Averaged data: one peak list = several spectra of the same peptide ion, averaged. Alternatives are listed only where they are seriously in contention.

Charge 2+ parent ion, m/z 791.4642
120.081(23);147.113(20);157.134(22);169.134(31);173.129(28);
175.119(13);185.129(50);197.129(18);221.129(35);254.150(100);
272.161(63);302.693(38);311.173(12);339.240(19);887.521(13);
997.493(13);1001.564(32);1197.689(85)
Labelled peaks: {"147.11": "y1 +K", "887.52": "y8", "1001.56": "y9 +N", "1197.69": "y11 +PV", "185.13": "b2 +LA", "272.16": "b3 +S", "254.15": "b3-H2O", "157.13": "a2", "169.13": "PV-CO internal", "197.13": "PV internal", "311.17": "PVN internal"}
Leading candidate: LASIPVNGTNELIIK [90%]
Modified residues: none | Chemical formula: C71H124N18O22 | Bond coverage: 6 of 14 | Residues the ladder does not order: L1-A2, P5-V6, G8-I14

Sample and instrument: Organism(s): Escherichia coli. Note that fragmentation was by HCD.